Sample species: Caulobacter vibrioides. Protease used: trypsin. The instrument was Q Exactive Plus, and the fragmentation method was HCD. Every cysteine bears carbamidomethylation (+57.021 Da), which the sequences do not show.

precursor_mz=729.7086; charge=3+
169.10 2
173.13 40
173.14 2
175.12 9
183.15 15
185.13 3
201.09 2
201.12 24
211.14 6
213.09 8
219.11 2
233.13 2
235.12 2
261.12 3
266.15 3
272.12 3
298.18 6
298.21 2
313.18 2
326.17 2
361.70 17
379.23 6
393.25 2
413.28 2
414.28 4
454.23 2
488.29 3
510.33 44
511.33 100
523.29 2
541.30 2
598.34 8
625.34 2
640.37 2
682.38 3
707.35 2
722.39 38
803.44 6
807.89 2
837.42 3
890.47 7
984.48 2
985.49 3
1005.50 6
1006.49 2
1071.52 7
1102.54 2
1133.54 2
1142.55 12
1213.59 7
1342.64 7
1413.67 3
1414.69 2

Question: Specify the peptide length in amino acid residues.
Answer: It has 20 residues.

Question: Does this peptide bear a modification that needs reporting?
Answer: No, there is none to report.

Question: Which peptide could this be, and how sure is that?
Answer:
#1 TVYPISLAEAASFDPHLAER [high]

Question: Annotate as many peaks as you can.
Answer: a2 (173.13) | y1 (175.12) | int(PI-CO) (183.15) | int(LA) (185.13) | int(AE) (201.09) | b2 (201.12) | int(PI) (211.14) | int(DP) (213.09) | int(YP-CO) (233.13) | int(PH) (235.12) | int(YP) (261.12) | int(AEA) (272.12) | int(PIS) (298.18) | y5++ (313.18) | y6++ (361.70) | y4 (488.29) | y5 (625.34) | y13++ (707.35) | y6 (722.39) | y7 (837.42) | y8 (984.48) | y18-NH3++ (985.49) | y9 (1071.52) | y10 (1142.55) | y11 (1213.59) | y12 (1342.64) | y13 (1413.67)

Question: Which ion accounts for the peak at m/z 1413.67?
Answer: m/z 1413.67 is assigned as y13, that is, the last 13 residues (AEAASFDPHLAER), charge 1+.

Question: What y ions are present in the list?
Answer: y1, y4, y5, y6, y7, y8, y9, y10, y11, y12 and y13.